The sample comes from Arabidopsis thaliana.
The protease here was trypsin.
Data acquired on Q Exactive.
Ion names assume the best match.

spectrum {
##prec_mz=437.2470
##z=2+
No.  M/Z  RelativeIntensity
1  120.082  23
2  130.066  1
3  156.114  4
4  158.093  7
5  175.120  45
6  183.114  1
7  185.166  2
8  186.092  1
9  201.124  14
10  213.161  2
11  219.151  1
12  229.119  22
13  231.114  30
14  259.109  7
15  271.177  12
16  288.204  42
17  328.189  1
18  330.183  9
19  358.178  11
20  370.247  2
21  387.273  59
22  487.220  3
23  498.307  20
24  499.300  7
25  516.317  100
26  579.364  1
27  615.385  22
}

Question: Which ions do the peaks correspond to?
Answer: 175.120 -> y1 | 288.204 -> y2 | 387.273 -> y3 | 516.317 -> y4 | 615.385 -> y5 | 259.109 -> b2 | 358.178 -> b3 | 487.220 -> b4 | 158.093 -> y1-17 | 271.177 -> y2-17 | 370.247 -> y3-17 | 498.307 -> y4-18 | 231.114 -> a2 | 330.183 -> a3 | 185.166 -> VL-28 internal | 201.124 -> VE-28 internal | 213.161 -> VL internal | 229.119 -> VE internal | 328.189 -> VEV internal | 120.082 -> imm F

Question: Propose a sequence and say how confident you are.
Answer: (pyro)-QFVEVLR, 99%